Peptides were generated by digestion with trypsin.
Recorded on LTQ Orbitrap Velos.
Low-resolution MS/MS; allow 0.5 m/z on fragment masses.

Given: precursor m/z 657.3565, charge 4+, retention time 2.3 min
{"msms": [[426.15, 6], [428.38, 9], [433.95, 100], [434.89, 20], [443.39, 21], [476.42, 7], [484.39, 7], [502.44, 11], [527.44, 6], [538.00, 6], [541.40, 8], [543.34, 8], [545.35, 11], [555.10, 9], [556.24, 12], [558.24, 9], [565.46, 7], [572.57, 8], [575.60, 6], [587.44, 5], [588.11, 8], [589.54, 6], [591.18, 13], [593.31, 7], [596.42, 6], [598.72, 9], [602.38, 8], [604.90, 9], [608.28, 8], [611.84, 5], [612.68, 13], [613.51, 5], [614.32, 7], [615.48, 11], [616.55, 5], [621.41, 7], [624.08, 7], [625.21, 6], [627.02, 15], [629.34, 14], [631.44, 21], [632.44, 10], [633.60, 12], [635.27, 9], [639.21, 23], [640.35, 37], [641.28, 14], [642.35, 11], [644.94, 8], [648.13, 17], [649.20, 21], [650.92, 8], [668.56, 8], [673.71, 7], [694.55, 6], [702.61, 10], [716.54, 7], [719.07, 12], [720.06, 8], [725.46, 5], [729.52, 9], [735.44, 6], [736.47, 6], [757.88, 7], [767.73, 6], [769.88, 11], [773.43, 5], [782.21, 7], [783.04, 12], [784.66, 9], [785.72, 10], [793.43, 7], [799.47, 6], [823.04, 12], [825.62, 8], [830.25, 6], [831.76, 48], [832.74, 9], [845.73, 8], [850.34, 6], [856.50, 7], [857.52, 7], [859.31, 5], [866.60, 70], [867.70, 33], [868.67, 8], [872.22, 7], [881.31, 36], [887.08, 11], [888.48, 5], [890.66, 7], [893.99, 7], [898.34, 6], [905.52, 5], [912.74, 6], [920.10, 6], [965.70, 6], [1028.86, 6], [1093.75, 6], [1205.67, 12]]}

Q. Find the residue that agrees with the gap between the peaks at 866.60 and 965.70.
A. The interval measures 99.10 and matches valine (V), residue mass 99.07.

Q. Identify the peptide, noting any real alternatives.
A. SEATLFSLQDLIDEVVPEVLPAIK (prob. 99%)

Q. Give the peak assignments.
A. 428.38 = y(4) | 541.40 = y(5) | 640.35 = y(6) | 866.60 = y(8) | 433.95 = y(8)++ | 965.70 = y(9) | 825.62 = y(15)++ | 502.44 = b(5) | 649.20 = b(6) | 736.47 = b(7) | 831.76 = b(15)++ | 881.31 = b(16)++ | 650.92 = b(12)-H2O++ | 1205.67 = b(11) or y(22)++ | 641.28 = y(6) 13C | 867.70 = y(8) 13C

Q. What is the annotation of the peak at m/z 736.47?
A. At m/z 736.47 the ion is b(7), which denotes the first 7 residues (SEATLFS), charge 1+.

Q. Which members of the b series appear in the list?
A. b5, b6, b7, b15 and b16.

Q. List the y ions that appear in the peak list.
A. y4, y5, y6, y8, y9 and y15.

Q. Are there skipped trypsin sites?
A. None present.